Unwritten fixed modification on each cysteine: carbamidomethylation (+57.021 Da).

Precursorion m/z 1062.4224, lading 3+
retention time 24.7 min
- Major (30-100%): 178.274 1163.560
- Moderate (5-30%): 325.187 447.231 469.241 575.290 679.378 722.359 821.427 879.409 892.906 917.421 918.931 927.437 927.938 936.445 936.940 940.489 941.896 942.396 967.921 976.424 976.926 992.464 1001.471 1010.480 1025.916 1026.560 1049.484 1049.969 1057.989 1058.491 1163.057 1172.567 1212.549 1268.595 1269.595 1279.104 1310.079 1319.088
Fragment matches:
447.231 → y(4)
575.290 → y(5)
722.359 → y(6)
821.427 → y(7)
936.445 → y(8)
469.241 → b(6)-H3PO4
679.378 → b(8)-H3PO4
940.489 → b(10)-H3PO4
Leading candidate: AAIGSS(ph)PLNFPS(ph)SS(ph)QRQNS(ph)DVFQSQGR (prob. 20%); else AAIGSS(ph)PLNFPS(ph)S(ph)SQRQNS(ph)DVFQSQGR (prob. 15%); else AAIGSS(ph)PLNFPS(ph)S(ph)S(ph)QRQNSDVFQSQGR (prob. 15%); else AAIGSS(ph)PLNFPSS(ph)S(ph)QRQNS(ph)DVFQSQGR (prob. 10%)
The site of the modification is ambiguous.
Measured neutral mass: 3184.245 Da

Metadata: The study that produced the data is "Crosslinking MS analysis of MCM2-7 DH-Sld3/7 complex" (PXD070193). The sample analysed here came from Saccharomyces cerevisiae. Sample details: run type: fraction series; material: purified MCM2-7 double hexamer-Sld3/Sld7 protein complex; treatment: BS3 crosslinking; dose: 5 mM BS3; extract: tryptic peptides, size exclusion enriched crosslinked peptides; fraction: SEC fraction 5. Digestion: trypsin. Instrument: Orbitrap Fusion Lumos.